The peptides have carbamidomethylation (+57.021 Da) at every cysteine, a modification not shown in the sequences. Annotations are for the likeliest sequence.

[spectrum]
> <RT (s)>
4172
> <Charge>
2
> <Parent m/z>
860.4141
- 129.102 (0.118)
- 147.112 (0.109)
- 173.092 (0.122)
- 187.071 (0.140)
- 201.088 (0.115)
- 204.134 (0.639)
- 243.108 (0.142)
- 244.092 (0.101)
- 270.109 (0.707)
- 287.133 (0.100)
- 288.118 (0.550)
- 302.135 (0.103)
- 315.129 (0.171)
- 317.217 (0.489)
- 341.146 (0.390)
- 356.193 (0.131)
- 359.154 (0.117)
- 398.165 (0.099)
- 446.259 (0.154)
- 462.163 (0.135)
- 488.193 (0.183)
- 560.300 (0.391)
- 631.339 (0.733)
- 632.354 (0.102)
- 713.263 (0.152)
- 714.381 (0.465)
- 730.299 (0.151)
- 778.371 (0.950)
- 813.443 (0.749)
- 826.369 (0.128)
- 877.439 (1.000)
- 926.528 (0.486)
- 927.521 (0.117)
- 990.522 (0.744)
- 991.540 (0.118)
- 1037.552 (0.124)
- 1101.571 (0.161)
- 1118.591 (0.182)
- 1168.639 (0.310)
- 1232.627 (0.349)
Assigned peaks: 129.102: y1-H2O, 147.112: y1, 173.092: internal TA, 187.071: b2, 201.088: internal AE, 204.134: y2, 243.108: internal NQ, 244.092: internal EN, 270.109: b3-H2O, 288.118: b3, 302.135: internal TAE, 315.129: internal AEN, 317.217: y3, 341.146: b4-H2O, 356.193: internal NQL, 359.154: b4, 446.259: y4, 462.163: internal M[Oxidation]ANE, 488.193: b5, 560.300: y5, 631.339: y6, 713.263: b7-NH3, 714.381: y7-CH4SO, 730.299: b7, 778.371: y7, 813.443: y8-CH4SO, 826.369: b8-NH3, 877.439: y8, 926.528: y9-CH4SO, 990.522: y9, 1101.571: y10-NH3, 1118.591: y10, 1232.627: y11
Candidates:
1. ADTAENQLVM[Oxidation]ANELGK	confident
Calculated monoisotopic mass: 1718.8145 Da
Precursor error: -0.5 ppm
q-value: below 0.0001
Organism: Chlamydomonas reinhardtii

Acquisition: Species: Chlamydomonas reinhardtii. Digestion of the proteins employed trypsin. Source instrument: Orbitrap Fusion.